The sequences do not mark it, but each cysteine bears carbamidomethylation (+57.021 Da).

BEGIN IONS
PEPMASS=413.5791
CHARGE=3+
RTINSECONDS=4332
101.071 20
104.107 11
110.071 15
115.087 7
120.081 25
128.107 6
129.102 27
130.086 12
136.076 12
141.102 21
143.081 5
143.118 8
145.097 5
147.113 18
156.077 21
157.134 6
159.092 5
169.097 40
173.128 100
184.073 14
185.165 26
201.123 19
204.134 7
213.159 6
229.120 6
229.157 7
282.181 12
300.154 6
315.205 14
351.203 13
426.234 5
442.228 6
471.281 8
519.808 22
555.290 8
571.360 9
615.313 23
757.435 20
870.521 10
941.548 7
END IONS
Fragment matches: 101.071: Imm-Q | 129.102: y1-H2O | 130.086: y1-NH3 | 141.102: internal-PA-CO | 147.113: y1 | 159.092: Imm-W | 169.097: internal-PA | 173.128: a2 | 201.123: b2 | 282.181: internal-PAI | 315.205: y3 | 351.203: b4-H2O | 426.234: y4-NH3 | 471.281: y8++ | 519.808: y9++ | 571.360: y5 | 757.435: y6 | 870.521: y7 | 941.548: y8
Best hit: TVPAIWKQPAK, probability 99%
Mods: none; Elemental formula: C59H95N15O14; Monoisotopic mass: 1237.7183 Da; Precursor error: -2.3 ppm; Precursor neutral mass: 1237.715 Da; Termini: one end was not made by the enzyme; Residues whose order the peaks leave open: T1-V2, K7-Q8, P9-A10

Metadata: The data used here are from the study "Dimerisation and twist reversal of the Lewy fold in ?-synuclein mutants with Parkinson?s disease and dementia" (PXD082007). Organism: Homo sapiens. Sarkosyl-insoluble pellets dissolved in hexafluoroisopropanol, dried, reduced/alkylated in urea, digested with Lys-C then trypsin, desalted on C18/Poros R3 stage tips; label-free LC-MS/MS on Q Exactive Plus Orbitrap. Recorded for this sample: material: brain; extract: sarkosyl-insoluble fraction; method: label-free LC-MS/MS, Q Exactive Plus. Protease for the digest: trypsin. Fragmentation = HCD.